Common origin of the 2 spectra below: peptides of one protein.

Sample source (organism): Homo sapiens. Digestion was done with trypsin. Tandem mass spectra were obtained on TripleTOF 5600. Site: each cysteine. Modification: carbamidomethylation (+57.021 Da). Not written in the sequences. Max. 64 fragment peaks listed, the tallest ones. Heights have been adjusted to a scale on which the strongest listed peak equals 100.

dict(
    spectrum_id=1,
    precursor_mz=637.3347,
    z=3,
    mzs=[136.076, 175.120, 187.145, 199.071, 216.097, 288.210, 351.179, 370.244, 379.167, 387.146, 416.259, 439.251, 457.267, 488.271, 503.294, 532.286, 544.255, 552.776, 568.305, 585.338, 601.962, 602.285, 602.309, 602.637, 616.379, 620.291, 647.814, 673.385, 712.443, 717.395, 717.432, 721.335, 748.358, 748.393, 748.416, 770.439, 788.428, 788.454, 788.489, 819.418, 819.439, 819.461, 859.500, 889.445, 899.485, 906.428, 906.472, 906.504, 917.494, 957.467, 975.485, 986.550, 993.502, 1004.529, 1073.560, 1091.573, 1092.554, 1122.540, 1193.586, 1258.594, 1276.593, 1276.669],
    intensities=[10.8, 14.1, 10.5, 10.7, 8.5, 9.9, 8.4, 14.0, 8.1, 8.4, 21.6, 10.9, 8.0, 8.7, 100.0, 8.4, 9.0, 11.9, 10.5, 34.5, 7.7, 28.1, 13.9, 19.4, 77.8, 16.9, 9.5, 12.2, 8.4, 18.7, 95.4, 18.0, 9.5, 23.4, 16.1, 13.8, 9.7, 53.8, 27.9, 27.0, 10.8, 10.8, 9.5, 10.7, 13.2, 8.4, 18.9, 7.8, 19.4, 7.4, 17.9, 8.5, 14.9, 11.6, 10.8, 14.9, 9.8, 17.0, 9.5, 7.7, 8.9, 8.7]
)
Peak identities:
ion	m/z
y1	175.12
y3	416.26
y4	503.29
y5	616.38
y6	717.43
y7	788.45
y8	917.49
y9	1004.53
y10	1091.57
b3	370.24
b5	585.34
b6	748.39
b7	819.44
b8	906.47
b9	993.50
b10	1122.54
b11	1193.59
b12^2	647.81
y7-18	770.44
y8-18	899.49
y10-18	1073.56
b5-17	568.31
b8-17	889.45
b9-18	975.49
b10-18^2	552.78
b12-18	1276.59
int QS	216.10
imm(Y)	136.08
Proposed sequence: KLQSQYASSEATISQLR
Assignment confidence: almost certain

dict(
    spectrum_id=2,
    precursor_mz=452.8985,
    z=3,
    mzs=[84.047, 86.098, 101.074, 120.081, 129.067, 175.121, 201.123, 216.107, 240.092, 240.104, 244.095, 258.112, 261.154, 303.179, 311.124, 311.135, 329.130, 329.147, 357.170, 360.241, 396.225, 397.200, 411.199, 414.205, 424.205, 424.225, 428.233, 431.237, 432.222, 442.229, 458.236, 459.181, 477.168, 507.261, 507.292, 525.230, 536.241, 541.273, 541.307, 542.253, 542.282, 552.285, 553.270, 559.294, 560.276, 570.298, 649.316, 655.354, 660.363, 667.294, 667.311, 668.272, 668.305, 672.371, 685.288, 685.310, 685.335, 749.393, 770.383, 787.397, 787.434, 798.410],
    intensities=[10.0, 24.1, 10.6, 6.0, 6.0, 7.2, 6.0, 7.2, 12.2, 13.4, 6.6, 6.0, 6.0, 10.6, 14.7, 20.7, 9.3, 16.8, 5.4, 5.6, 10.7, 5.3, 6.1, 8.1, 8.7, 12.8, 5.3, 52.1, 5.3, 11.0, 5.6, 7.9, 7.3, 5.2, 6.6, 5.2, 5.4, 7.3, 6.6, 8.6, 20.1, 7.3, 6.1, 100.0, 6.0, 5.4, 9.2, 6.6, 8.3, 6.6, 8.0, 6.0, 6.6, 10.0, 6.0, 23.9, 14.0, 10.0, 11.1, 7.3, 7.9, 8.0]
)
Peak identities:
ion	m/z
y1	175.12
y2	303.18
y3	431.24
y4	559.29
y5	672.37
y6	787.40
y7^2	458.24
b2	258.11
b3	329.15
b4	442.23
b5	570.30
b6	685.31
b7	798.41
y3-17	414.21
y5-17	655.35
y6-17	770.38
b3-18	311.14
b4-18	424.23
b5-18	552.29
b5-17	553.27
b6-18	667.31
int QD	244.10
imm(L/I)	86.10
Proposed sequence: EQALQDLQQQR
Assignment confidence: almost certain

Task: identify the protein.
Early endosome antigen 1 (EEA1, Q15075).

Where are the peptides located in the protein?
KLQSQYASSEATISQLR (257-273), EQALQDLQQQR (747-757).

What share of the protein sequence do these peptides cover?
Residues covered: 28; residues in the protein: 1411; coverage: 2%.